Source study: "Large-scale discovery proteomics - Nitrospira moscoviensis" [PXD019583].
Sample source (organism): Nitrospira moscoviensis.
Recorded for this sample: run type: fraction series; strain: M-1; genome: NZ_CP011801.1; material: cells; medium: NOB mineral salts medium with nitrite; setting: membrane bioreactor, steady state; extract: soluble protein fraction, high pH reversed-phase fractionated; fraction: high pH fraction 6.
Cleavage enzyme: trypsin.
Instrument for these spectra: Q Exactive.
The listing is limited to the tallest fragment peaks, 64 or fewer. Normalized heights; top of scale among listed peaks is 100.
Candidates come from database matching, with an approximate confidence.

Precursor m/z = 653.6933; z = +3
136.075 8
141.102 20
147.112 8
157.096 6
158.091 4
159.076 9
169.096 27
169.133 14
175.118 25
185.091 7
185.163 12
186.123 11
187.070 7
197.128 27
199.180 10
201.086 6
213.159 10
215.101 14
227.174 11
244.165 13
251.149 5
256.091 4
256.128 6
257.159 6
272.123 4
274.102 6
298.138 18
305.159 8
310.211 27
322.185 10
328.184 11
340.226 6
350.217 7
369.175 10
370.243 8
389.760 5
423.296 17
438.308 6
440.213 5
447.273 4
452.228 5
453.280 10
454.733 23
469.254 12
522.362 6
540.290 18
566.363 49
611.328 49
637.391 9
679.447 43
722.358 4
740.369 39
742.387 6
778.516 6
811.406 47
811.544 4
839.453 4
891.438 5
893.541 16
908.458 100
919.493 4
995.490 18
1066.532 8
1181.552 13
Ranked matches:
1. AGKPVILVDASPAEAAFFR | 0.99
PTMs: none | Theoretical neutral mass: 1958.0625 Da | Bond coverage: 15 of 18 | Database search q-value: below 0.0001 | Protein: Cytochrome (NITMOv2_4827, A0A0K2GJR4) | Protein's organism: Nitrospira moscoviensis | Neutral mass: 1958.058 Da | Order not shown by the fragments: A1-K3, P4-V5
Annotation: 175.118: y1; 322.185: y2; 469.254: y3; 540.290: y4; 611.328: y5; 740.369: y6; 811.406: y7; 908.458: y8; 454.733: y8(2+); 995.490: y9; 1066.532: y10; 1181.552: y11; 257.159: b3; 453.280: b5; 566.363: b6; 679.447: b7; 340.226: b7(2+); 778.516: b8; 389.760: b8(2+); 893.541: b9; 447.273: b9(2+); 158.091: y1-NH3; 305.159: y2-NH3; 452.228: y3-NH3; 722.358: y6-H2O; 891.438: y8-NH3; 169.096: b4-NH3(2+); 157.096: SP-CO internal; 159.076: AS internal; 169.133: PV-CO internal; 185.091: SP internal; 185.163: VI-CO internal; 186.123: GK internal; 187.070: DA internal; 197.128: PV internal; 199.180: IL-CO internal; 201.086: AE internal; 213.159: VI internal; 215.101: VD internal; 227.174: IL internal; 256.091: DAS-H2O internal; 256.128: ASP internal; 272.123: AEA internal; 274.102: DAS internal; 298.138: PAE internal; 310.211: PVI internal; 328.184: LVD internal; 369.175: PAEA internal; 423.296: PVIL internal; 438.308: KPVI internal; 440.213: PAEAA internal; 522.362: PVILV internal; 637.391: PVILVD internal